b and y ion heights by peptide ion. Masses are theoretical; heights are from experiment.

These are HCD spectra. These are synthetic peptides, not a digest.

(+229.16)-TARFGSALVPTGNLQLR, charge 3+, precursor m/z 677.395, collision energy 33
175.119 120 y1
279.682 50 b3++
288.203 20 y2
381.727 10 b5++
416.262 20 y3
425.243 30 b6++
449.759 470 y8++
460.761 110 b7++
499.293 40 y9++
517.303 589 b8++
529.346 20 y4
566.837 999 b9++
615.364 30 b10++
643.389 20 y5
663.380 70 y13++
665.888 40 b11++
694.398 40 b12++
700.410 90 y6
751.420 110 b13++
801.458 90 y7
807.962 50 b14++
871.991 60 b15++
898.510 519 y8
920.515 20 b7
928.533 30 b16++
997.579 40 y9
1033.599 60 b8
1110.663 10 y10
1132.668 80 b9

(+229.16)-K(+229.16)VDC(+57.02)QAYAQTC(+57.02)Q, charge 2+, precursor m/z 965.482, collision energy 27
307.107 360 y2
408.155 549 y3
536.213 160 y4
587.428 100 b1
607.250 290 y5
662.360 380 b7++
697.879 320 b8++
761.908 999 b9++
770.314 140 y6
801.523 480 b3
812.432 679 b10++
892.447 749 b11++
1160.650 200 b6
1323.713 400 b7
1394.750 310 b8
1522.809 330 b9

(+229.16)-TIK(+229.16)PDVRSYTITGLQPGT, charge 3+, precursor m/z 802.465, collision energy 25
177.087 20 y2
274.140 649 y3
402.198 30 y4
507.323 90 b5++
867.022 30 b11++
917.546 20 b12++
946.056 60 b13++
1002.598 200 b14++
1013.640 40 b5
1066.628 999 b15++
1392.748 10 y13

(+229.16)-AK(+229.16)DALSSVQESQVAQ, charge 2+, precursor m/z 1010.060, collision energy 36
147.076 40 y1
218.114 20 y2
301.207 50 b1
317.182 10 y3
566.342 699 b7++
615.877 559 b8++
658.465 60 b2
679.906 999 b9++
744.427 989 b10++
773.492 350 b3
787.943 639 b11++
844.529 140 b4
851.972 440 b12++
901.507 70 b13++
937.025 30 b14++
957.613 170 b5
1044.645 130 b6
1131.677 170 b7
1230.746 160 b8
1358.804 90 b9
1487.847 50 b10
1574.879 30 b11

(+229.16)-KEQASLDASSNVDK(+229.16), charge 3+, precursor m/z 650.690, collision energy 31
308.187 118 b3++
343.705 59 b4++
376.276 441 y1
387.221 59 b5++
443.763 59 b6++
487.308 206 b2
491.303 999 y2
501.277 235 b7++
536.795 206 b8++
590.371 441 y3
686.403 235 b4
704.414 353 y4
730.383 294 b12++
773.435 264 b5
791.446 353 y5
878.478 323 y6
886.520 118 b6
949.515 118 y7
1001.547 147 b7
1064.542 206 y8
1072.584 118 b8

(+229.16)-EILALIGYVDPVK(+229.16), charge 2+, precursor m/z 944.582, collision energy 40
359.213 609 b1
376.276 470 y1
472.297 490 b2
475.344 70 y2
572.397 999 y3
585.381 539 b3
656.418 749 b4
687.424 70 y4
769.502 360 b5
786.492 20 y5
882.586 90 b6
939.608 100 b7
949.556 20 y6
1006.577 50 y7
1102.671 20 b8
1119.661 30 y8
1316.766 20 b10

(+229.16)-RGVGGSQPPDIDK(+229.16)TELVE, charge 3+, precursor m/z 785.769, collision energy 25
148.060 33 y1
247.129 82 y2
372.222 33 b6++
436.251 360 b7++
484.777 147 b8++
590.817 983 b10++
647.359 115 b11++
694.380 49 y10++
704.873 377 b12++
742.906 999 y11++
871.495 393 b7
883.502 66 b13++
947.561 131 y6
998.547 82 b15++
1055.089 131 b16++
1062.588 49 y7
1175.672 246 y8
1387.752 98 y10
1484.805 66 y11

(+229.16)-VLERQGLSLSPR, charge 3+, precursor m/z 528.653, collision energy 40
175.119 801 y1
272.172 395 y2
329.239 616 b1
359.204 372 y3
364.237 349 b4++
428.266 70 b5++
442.323 604 b2
456.777 139 b6++
472.288 314 y4
507.296 360 y9++
513.319 174 b7++
556.835 743 b8++
559.320 999 y5
571.365 569 b3
571.817 70 y10++
613.377 325 b9++
628.359 302 y11++
656.893 383 b10++
672.404 256 y6
705.419 256 b11++
727.466 116 b4
729.425 685 y7
857.484 476 y8
912.546 23 b6
1025.630 23 b7
1112.662 93 b8
1225.747 23 b9
1255.712 12 y11

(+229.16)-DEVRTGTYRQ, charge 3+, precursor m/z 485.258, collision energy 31
147.076 50 y1
303.178 10 y2
345.197 170 b1
365.208 110 b4++
415.732 10 b5++
444.243 10 b6++
466.241 70 y3
474.240 729 b2
490.767 999 y8++
494.767 120 b7++
555.289 200 y9++
567.289 70 y4
573.308 110 b3
576.298 200 b8++
624.310 170 y5
654.349 20 b9++
725.358 240 y6